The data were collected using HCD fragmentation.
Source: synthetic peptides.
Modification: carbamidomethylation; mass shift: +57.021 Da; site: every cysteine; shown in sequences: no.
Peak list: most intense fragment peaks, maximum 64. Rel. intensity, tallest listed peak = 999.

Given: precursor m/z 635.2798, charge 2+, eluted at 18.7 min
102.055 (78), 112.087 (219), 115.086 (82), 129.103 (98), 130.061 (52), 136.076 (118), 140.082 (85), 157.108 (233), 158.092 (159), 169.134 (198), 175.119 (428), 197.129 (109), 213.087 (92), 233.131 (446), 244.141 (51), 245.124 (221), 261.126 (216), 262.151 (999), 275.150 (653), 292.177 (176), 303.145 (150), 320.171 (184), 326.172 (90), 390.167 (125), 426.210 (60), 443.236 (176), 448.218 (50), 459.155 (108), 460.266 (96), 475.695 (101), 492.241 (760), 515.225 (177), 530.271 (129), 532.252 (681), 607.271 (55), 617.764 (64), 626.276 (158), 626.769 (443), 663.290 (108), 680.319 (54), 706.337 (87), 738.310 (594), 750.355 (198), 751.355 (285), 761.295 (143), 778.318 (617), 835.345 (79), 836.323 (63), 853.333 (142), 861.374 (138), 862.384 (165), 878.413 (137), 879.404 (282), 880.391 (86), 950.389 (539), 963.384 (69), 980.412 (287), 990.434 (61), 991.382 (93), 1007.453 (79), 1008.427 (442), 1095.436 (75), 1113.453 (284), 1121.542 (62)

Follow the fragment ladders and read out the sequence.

Since the precursor at m/z 635.2798 has charge 2+, its neutral mass is 1268.545 Da.

y ions in order from the C-terminus, measured from water plus a proton (19.018):
y1 175.119: +156.101 = R
y2 262.151: +87.032 = S
y4 492.241: +230.090 = a gap that could be E + T, or M + V
y5 607.271: +115.030 = D
y6 738.310: +131.039 = M
y7 853.333: +115.023 = D
y8 950.389: +97.056 = P
y9 1113.453: +163.064 = Y
From: last y ion; to: whole peptide (MH+); difference: 156.10 = R

Beginning at a proton (1.007), read the b ions from the N-terminus:
b2 320.171: +319.164 = a gap that could be R + Y
b4 532.252: +212.081 = a gap that could be D + P
b5 663.290: +131.038 = M
b6 778.318: +115.028 = D
b ion 1095.436: +317.118 = a gap that could be M + W
From the last b ion up to MH+ less water: 156.11 = R

Sequence with mass gaps: RYPDMD[gap 230.090]SR.

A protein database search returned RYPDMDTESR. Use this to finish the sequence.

TE accounts for the 230.090 gap (calc. 230.090).
Its calculated mass is 1268.546 Da, and the precursor gives 1268.545.

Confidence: 99%
Fragment matches: 102.06 [E immonium], 112.09 [R-NH3 immonium], 136.08 [Y immonium], 157.11 [y1-H2O], 158.09 [y1-NH3], 175.12 [y1], 213.09 [internal PD], 244.14 [y2-H2O], 245.12 [y2-NH3], 262.15 [y2], 292.18 [a2], 303.15 [b2-NH3], 320.17 [b2], 459.16 [internal PDMD], 475.70 [y8++], 492.24 [y4], 515.23 [b4-NH3], 532.25 [b4], 607.27 [y5], 626.28 [prec-H2O++], 626.77 [prec-NH3++], 663.29 [b5], 738.31 [y6], 761.30 [b6-NH3], 778.32 [b6], 853.33 [y7], 950.39 [y8], 991.38 [b8-NH3], 1095.44 [b9], 1113.45 [y9]